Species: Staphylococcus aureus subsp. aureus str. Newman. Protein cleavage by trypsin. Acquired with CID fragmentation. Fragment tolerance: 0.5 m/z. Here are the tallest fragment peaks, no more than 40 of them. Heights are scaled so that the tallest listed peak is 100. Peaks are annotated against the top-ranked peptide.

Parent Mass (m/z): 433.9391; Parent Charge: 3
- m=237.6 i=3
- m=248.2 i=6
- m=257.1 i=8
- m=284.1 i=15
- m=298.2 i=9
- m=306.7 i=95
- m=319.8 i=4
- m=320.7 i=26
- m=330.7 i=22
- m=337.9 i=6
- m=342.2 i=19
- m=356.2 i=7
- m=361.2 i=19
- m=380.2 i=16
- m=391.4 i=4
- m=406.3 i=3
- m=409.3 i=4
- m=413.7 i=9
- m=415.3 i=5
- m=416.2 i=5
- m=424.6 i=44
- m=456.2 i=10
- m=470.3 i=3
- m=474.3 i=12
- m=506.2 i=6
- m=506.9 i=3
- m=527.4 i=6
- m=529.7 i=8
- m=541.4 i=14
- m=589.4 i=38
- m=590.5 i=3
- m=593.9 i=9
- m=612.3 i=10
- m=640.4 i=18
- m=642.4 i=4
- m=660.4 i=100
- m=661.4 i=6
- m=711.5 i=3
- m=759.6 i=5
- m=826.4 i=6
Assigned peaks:
- y_2, 248.2
- y_3, 361.2
- y_4, 474.3
- y_4++, 237.6
- y_5, 589.4
- y_6, 660.4
- y_6++, 330.7
- y_7, 759.6
- y_7++, 380.2
- y_9++, 529.7
- y_10++, 593.9
- b_4, 541.4
- b_5, 640.4
- b_5++, 320.7
- b_6, 711.5
- b_6++, 356.2
- b_7, 826.4
- b_7++, 413.7
- b_8++, 470.3
- y_6-H2O, 642.4
- y_5 iso1, 590.5
- y_6 iso1, 661.4
Proposed peptide: LKWLVADLLTK 0.99
Molecular formula: C63H106N14O15
Mass error: -0.6 ppm
Intensity explained: 57%
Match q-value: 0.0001
Protein: Protein/nucleic acid deglycase HchA (hchA, A6QEK3)
Species: Staphylococcus aureus